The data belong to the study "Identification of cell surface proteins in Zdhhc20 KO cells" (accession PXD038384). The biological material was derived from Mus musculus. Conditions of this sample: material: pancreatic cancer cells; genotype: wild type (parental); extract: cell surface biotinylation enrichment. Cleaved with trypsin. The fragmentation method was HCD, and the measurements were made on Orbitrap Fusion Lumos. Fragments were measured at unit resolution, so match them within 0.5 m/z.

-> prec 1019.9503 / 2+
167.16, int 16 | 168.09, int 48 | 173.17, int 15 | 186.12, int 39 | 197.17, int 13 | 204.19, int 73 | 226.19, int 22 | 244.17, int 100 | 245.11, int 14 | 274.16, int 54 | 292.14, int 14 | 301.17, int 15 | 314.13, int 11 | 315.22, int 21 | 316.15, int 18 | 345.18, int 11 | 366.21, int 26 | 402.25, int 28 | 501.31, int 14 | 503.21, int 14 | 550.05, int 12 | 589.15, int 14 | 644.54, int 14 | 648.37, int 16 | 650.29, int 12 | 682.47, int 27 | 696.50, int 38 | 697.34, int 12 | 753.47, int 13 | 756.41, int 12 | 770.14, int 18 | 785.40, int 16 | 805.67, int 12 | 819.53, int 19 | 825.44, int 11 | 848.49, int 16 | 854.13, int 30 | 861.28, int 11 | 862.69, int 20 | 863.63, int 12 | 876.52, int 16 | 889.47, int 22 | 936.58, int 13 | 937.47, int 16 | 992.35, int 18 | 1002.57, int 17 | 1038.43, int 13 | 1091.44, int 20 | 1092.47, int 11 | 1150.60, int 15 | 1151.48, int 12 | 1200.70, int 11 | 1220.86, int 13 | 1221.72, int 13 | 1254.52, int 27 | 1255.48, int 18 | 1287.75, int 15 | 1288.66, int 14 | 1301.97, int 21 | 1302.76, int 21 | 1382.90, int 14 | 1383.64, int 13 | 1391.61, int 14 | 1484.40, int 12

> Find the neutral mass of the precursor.
The m/z less the proton mass (1.00728), all multiplied by 2, is 2037.886 Da.

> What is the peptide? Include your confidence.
{"AEDSGEYHCVYHFVSAPK": 0.99}

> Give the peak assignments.
244.17 is y2 | 696.50 is b12(2+) | 402.25 is y4 | 1254.52 is b11 | 226.19 is y2-18 | 315.22 is y3 | 1091.44 is b10 | 316.15 is b3 | 1255.48 is b11 isotope | 992.35 is b9 | 648.37 is y6 | 785.40 is y7 | 1150.60 is y10 | 173.17 is a2 | 1287.75 is y11 | 501.31 is y5 | 589.15 is b6 | 644.54 is y11(2+) | 1288.66 is y11 isotope | 1391.61 is b12 | 1151.48 is y10 isotope | 1092.47 is b10 isotope | 861.28 is a8

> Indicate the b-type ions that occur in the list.
b3, b6, b9, b10, b11 and b12.